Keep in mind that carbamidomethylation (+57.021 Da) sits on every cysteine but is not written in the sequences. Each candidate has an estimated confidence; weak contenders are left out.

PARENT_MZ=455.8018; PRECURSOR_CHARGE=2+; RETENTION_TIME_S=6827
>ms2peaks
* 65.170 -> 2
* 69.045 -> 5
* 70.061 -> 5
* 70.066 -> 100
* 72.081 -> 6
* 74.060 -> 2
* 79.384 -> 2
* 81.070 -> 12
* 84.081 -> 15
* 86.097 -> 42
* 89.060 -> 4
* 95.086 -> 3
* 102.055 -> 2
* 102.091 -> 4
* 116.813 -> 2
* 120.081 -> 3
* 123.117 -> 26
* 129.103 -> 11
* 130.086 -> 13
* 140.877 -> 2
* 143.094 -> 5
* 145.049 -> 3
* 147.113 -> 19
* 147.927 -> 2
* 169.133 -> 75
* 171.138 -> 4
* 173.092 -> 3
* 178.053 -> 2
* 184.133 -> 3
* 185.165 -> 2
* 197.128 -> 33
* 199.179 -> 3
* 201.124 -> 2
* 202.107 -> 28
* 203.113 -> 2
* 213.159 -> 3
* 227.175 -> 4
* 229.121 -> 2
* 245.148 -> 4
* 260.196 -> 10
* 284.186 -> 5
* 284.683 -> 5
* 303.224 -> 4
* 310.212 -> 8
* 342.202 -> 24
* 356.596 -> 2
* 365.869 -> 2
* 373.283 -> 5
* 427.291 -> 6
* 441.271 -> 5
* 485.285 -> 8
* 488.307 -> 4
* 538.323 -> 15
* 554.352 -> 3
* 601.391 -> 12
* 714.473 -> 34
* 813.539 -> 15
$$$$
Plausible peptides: {"PVILDIIK": "99%"}
Monoisotopic mass: 909.5899 Da; Intensity explained: 73%; Bonds covered: 7 of 7; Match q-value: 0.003; Protein's organism: Homo sapiens; Order not fixed by the main ion series: none
Explained peaks:
y(1) +K	147.113
y(2) +I	260.196
y(3) +I	373.283
y(4) +D	488.307
y(5) +L	601.391
y(6) +I	714.473
y(7) +V	813.539
b(2) +PV	197.128
b(3) +I	310.212
b(5) +LD	538.323
y(1)-H2O	129.103
y(1)-NH3	130.086
a(2)	169.133
internal-VI-CO	185.165
internal-IL-CO	199.179
internal-VI	213.159
internal-IL	227.175
internal-ILD	342.202
internal-VILD	441.271
immonium P	70.066
immonium V	72.081
immonium K-NH3	84.081
immonium L/I	86.097

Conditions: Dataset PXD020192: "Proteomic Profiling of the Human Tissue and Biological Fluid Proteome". In terms of species, the sample is from Homo sapiens. Digestion protease: trypsin. Acquisition: HCD on Q Exactive HF.